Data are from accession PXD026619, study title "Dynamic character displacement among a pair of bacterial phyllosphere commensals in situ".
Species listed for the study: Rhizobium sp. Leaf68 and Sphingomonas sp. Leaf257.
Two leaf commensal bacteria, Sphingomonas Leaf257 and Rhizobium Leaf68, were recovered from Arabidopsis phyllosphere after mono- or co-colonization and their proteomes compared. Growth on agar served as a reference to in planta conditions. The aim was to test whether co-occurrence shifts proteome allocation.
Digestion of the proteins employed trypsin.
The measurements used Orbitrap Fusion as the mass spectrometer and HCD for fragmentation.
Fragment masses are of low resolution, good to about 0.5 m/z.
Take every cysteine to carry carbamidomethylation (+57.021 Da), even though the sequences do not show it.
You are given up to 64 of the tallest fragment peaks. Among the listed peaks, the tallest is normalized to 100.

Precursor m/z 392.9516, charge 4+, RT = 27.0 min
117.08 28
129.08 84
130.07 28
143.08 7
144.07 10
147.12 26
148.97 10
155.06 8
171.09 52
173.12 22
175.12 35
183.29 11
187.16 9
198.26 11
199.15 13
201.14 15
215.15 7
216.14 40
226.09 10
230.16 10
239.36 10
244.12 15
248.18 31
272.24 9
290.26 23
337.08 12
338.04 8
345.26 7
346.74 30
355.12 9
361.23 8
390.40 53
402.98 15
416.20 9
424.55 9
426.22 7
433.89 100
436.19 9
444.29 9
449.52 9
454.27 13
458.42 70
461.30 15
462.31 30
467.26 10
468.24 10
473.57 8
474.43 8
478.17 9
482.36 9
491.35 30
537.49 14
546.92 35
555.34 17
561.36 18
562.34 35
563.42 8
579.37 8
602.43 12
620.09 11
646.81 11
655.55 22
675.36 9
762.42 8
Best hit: MKAEQDSSLTFRR [0.99]
Modifications: none; Monoisotopic mass: 1567.7777 Da; Precursor error: -0.2 ppm; Backbone bonds with an ion: 8 of 12; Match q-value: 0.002; Neutral mass: 1567.777 Da
What each peak is: 175.12 -> y1 | 478.17 -> y3 | 579.37 -> y4 | 390.40 -> y6 2+ | 433.89 -> y7 2+ | 491.35 -> y8 2+ | 555.34 -> y9 2+ | 655.55 -> y11 2+ | 461.30 -> y3-NH3 | 561.36 -> y4-H2O | 620.09 -> y10 2+ or b11 2+